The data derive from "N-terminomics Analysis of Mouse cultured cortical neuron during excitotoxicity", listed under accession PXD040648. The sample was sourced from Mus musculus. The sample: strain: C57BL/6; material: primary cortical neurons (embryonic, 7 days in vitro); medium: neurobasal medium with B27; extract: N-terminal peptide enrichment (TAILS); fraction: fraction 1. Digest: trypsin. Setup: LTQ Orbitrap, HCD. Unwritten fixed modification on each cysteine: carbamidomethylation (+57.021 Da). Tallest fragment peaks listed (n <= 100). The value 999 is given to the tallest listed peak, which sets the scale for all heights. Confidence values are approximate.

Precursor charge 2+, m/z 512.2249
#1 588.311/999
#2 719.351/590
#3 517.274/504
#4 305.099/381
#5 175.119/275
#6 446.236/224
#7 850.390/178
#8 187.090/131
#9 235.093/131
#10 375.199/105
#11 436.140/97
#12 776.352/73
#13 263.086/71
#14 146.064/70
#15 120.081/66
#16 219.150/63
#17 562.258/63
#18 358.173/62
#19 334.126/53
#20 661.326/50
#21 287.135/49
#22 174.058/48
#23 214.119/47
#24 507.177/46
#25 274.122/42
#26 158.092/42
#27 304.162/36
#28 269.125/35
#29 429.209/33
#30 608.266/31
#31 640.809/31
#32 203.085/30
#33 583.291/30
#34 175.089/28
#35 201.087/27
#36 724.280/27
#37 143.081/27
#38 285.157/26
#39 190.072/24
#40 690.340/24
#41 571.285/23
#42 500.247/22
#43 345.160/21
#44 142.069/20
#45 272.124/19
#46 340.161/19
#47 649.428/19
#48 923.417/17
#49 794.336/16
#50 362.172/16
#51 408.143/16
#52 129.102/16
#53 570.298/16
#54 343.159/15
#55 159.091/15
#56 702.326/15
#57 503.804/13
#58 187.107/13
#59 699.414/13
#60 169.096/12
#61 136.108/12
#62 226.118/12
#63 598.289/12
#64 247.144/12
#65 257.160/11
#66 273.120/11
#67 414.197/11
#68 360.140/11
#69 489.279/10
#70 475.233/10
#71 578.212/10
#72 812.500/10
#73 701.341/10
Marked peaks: y6 = 588.311, y7 = 719.351, y5 = 517.274, b2 = 305.099, y1 = 175.119, y4 = 446.236, y8 = 850.390, y3 = 375.199, b3 = 436.140, a1 = 146.064, y3-17 = 358.173, internal MMA = 334.126, y2-17 = 287.135, b1 = 174.058, internal AAA = 214.119, b4 = 507.177, internal MAA = 274.122, y1-17 = 158.092, y2 = 304.162, y4-17 = 429.209, internal MA = 203.085, internal MA-28 = 175.089, internal AE = 201.087, internal AA = 143.081, internal AAAA = 285.157, y6-17 = 571.285, y5-17 = 500.247, internal MAAA = 345.160, internal AAE = 272.124, a3 = 408.143, y6-18 = 570.298, internal AAAE = 343.159, y7-17 = 702.326, b5 = 578.212, y7-18 = 701.341
Candidate: (+42.01)-MMMAAAAER, probability 0.99
PTMs: acetylation on the N-terminus
Chemical formula: C40H70N12O13S3
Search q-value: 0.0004
Protein's organism: Mus musculus
Stretches of unproven order: none